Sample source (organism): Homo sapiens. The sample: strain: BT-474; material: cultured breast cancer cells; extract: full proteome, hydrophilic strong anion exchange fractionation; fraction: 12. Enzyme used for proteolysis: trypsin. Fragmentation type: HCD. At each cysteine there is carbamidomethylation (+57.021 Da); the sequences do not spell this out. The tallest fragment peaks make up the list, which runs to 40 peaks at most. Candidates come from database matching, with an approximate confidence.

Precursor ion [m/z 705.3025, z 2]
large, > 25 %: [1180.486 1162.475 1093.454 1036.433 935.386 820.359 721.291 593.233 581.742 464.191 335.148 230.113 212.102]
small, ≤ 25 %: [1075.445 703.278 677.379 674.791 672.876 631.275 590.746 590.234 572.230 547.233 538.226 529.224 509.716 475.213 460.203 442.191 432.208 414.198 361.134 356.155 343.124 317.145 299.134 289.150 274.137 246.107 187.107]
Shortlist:
#1 [Carbamyl]-SVSGTDVQEECR - 99%
Modified residues: carbamylation on the N-terminus | Chemical formula: C53H88N18O25S | Calculated monoisotopic mass: 1408.5889 Da | Precursor error: +1.1 ppm | Protein match: Nuclear autoantigenic sperm protein (NASP, P49321) | Position in protein: 244-255 | Protein's organism: Homo sapiens | Precursor neutral mass: 1408.590 Da
Annotation: 721.291 y5; 1180.486 y10; 1093.454 y9; 212.102 b2-H2O; 935.386 y7; 820.359 y6; 593.233 y4; 1036.433 y8; 1162.475 y10-H2O; 230.113 b2; 581.742 y10-H2O^2; 335.148 y2; 464.191 y3; 356.155 b4-H2O; 317.145 b3; 1075.445 b10; 361.134 internal SGTD; 187.107 internal VS; 538.226 y9-H2O^2; 703.278 y5-H2O; 299.134 b3-H2O; 572.230 b6-H2O; 631.275 y11-H2O^2; 289.150 a3; 590.746 y10^2; 475.213 b5; 246.107 internal SGT; 547.233 y9^2; 509.716 y8-H2O^2; 590.234 b6